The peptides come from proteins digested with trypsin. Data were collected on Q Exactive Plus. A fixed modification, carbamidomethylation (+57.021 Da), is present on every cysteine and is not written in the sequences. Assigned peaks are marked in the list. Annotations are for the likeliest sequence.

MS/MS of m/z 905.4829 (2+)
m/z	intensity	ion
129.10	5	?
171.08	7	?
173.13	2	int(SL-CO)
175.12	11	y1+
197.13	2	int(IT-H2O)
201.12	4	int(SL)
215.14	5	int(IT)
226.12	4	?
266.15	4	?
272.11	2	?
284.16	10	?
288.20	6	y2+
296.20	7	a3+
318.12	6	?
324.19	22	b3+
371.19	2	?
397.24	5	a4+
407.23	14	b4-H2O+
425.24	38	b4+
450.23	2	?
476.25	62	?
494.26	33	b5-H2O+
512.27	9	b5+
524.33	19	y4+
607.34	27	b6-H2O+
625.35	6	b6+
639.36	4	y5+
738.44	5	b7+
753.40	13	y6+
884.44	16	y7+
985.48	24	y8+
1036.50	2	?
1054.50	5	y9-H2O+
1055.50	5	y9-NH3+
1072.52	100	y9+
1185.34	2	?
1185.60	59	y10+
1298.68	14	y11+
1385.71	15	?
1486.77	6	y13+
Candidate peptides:
1. (-17.03)-QVITSLISTMNDVHLR	near certain, 99%
Molecular formula: C78H132N22O25S
Theoretical neutral mass: 1808.9455 Da
Bonds covered: 12 of 15
Order not shown by the fragments: Q1-I3, V13-H14